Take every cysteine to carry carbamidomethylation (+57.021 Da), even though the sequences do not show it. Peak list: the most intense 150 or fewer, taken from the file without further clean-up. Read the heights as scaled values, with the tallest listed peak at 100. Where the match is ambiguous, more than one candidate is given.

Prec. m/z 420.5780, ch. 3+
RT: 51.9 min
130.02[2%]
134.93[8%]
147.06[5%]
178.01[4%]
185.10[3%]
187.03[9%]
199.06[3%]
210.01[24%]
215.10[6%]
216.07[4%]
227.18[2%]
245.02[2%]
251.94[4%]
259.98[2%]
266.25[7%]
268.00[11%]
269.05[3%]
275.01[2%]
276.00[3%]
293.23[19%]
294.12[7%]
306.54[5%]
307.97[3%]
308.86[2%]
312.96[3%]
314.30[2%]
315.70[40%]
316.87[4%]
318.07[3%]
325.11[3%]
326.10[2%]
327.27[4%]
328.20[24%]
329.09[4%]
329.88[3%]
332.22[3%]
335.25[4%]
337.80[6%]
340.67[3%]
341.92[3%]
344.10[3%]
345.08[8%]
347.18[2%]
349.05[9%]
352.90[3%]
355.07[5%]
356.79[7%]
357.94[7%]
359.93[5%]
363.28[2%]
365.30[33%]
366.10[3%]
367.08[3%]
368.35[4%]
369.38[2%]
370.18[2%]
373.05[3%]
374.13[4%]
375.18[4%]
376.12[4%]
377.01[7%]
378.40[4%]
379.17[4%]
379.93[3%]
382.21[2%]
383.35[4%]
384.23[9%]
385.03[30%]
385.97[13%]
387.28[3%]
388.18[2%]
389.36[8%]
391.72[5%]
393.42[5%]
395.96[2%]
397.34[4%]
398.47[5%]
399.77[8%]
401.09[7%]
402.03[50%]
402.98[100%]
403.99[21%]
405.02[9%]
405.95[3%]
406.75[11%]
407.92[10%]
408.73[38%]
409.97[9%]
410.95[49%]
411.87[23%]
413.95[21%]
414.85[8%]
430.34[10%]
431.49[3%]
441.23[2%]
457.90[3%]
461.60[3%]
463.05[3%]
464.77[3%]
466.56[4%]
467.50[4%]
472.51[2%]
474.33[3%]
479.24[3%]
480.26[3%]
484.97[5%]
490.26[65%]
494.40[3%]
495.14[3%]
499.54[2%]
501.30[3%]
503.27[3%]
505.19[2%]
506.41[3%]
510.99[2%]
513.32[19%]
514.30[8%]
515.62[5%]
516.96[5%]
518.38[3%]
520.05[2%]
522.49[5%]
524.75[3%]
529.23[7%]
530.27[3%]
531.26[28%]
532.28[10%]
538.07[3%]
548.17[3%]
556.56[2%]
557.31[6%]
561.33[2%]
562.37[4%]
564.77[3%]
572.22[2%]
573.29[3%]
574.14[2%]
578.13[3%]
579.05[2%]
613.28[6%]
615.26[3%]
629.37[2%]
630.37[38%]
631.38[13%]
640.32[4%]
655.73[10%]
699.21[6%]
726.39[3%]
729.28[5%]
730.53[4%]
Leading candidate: NTESVVVTGLIK (99%)
Theoretical neutral mass: 1258.7133 Da | Precursor mass error: -0.9 ppm | Bonds covered: 2 of 11 | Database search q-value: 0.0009 | Observed mass: 1258.712 Da | Order taken from the database: N1-V5, V6-T8, G9-K12
Fragment ions:
ion	m/z
y6^2 or b6^2	315.70
b3-NH3	328.20
y7^2 or b7^2	365.30
y4	430.34
y4 M+1	431.49
y5-H2O or b5-H2O	513.32
b5	531.26
b5 M+1	532.28
b6 or y6	630.37

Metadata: Proteins were digested with trypsin. The method of fragmentation was CID. Fragment masses are of low resolution, good to about 0.5 m/z.